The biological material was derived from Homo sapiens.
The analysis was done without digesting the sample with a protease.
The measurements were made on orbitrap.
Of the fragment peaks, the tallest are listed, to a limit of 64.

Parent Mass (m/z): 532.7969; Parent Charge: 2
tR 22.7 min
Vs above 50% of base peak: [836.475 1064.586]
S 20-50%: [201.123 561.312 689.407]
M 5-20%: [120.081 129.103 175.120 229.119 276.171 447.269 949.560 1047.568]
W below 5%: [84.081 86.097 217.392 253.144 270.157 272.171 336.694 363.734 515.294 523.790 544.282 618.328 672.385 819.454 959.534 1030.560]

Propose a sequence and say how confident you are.
DIFKNGSKR
Assignment confidence: high

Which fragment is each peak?
  84.081 K-NH3 immonium
  86.097 L/I immonium
  120.081 F immonium
  175.120 y1
  201.123 a2
  229.119 b2
  276.171 internal-FK
  336.694 y6-NH3^2+
  447.269 y4
  523.790 p-H2O^2+
  544.282 y5-NH3
  561.312 y5
  618.328 b5
  672.385 y6-NH3
  689.407 y6
  819.454 y7-NH3
  836.475 y7
  949.560 y8
  1064.586 p

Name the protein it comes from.
Putative uncharacterized protein ENSP00000382790 (A8MVM7), residues 10 to 18.

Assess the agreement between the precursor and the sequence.
Against the calculated m/z of 532.7960, the error is +1.7 ppm.

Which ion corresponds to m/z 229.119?
m/z 229.119 is assigned as b2, that is, the first 2 residues (DI), charge 1+.